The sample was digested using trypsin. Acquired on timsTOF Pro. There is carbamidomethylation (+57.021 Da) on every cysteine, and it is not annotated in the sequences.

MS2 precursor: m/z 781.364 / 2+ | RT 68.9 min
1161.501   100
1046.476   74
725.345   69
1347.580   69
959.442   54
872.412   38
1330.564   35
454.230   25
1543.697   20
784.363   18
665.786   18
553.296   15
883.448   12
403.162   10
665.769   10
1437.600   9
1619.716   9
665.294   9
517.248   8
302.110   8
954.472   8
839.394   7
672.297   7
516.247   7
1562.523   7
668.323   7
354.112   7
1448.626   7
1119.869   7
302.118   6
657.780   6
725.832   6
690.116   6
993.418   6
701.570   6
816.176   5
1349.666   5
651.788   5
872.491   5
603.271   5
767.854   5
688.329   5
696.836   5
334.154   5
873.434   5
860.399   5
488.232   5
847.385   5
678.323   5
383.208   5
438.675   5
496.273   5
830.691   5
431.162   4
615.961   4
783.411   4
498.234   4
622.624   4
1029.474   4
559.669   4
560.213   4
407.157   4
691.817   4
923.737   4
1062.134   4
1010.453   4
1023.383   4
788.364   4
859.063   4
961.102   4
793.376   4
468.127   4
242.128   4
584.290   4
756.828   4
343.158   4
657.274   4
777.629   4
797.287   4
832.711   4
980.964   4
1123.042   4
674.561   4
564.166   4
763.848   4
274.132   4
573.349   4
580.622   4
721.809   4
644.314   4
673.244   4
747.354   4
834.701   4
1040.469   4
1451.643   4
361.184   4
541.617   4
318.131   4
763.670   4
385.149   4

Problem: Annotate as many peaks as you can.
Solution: b3-H2O = 383.208, internal TWD-H2O = 385.149, internal TWD = 403.162, internal SFGD = 407.157, y4 = 454.230, b4-H2O = 498.234, b4 = 516.247, y5 = 553.296, b5 = 603.271, y12-H2O++ = 665.294, y12-NH3++ = 665.786, y6 = 668.323, b6-H2O = 672.297, y7 = 725.345, y8 = 872.412, y9 = 959.442, y10 = 1046.476, y11 = 1161.501, y12-NH3 = 1330.564, y12 = 1347.580, y13 = 1448.626

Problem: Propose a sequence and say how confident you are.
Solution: LTWDSSFGDVSGYK
Certainty: firm
Alternative assignments: none

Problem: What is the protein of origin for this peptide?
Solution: LOW QUALITY PROTEIN: collagen alpha-1(XII) chain (LOC106607687, A0A1S3S7Q4, Salmo salar), residues 350 to 363 (other genes whose proteins hold it: 1).

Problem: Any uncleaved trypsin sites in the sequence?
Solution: Missed cleavages: none.